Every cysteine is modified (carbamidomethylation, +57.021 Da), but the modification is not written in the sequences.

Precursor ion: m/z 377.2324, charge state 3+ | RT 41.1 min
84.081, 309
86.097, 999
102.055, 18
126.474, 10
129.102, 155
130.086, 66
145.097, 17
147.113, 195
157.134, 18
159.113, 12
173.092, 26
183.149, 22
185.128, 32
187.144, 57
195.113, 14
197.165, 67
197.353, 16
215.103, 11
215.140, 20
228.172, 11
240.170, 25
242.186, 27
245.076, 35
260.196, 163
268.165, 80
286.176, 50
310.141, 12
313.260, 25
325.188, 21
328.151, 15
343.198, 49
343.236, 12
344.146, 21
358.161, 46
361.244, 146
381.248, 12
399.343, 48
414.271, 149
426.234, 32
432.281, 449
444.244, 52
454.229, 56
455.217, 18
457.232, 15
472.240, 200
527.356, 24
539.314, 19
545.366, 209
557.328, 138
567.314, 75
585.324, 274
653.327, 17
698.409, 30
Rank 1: KVDELLATLK
Confidence: 99%
Modifications: none | Formula: C51H92N12O16 | Precursor mass error: -0.0 ppm | Backbone bonds with an ion: 8 of 9 | Protein: Proline--tRNA ligase (SMACR_01158, A0A8S8ZFQ8) | Species: Sordaria macrospora | Residues the ladder does not order: K1-V2
Ion assignments:
immonium L/I 86.097
y4 432.281
immonium K-NH3 84.081
b5 585.324
y5 545.366
b4 472.240
y1 147.113
y2 260.196
y1-H2O 129.102
y4-H2O 414.271
y3 361.244
a5 557.328
int LAT-H2O 268.165
b5-H2O 567.314
y1-NH3 130.086
int TL-CO 187.144
b4-H2O 454.229
a4 444.244
int LAT 286.176
b3 343.198
int DEL 358.161
int DE 245.076
int LA 185.128
b6 698.409
y2-H2O 242.186
int AT 173.092
y5-H2O 527.356
int VDE 344.146
b3-H2O 325.188
int TL 215.140
b4-NH3 455.217
immonium E 102.055
int LA-CO 157.134
int AT-CO 145.097
int VDEL 457.232
y3-H2O 343.236
b2 228.172
int VD 215.103

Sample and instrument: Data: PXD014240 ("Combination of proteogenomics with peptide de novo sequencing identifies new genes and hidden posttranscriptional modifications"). Sample origin: Sordaria macrospora. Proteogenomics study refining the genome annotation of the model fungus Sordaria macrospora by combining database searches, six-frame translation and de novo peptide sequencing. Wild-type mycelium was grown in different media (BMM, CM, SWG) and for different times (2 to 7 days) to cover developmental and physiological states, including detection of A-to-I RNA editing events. Experimental condition: strain: R19027 (wild type); genotype: wild type; genome: PRJNA391581; material: mycelium; time: 7 days; medium: BMM liquid medium; method: trypsin digestion, pH 8. Digestion enzyme: trypsin.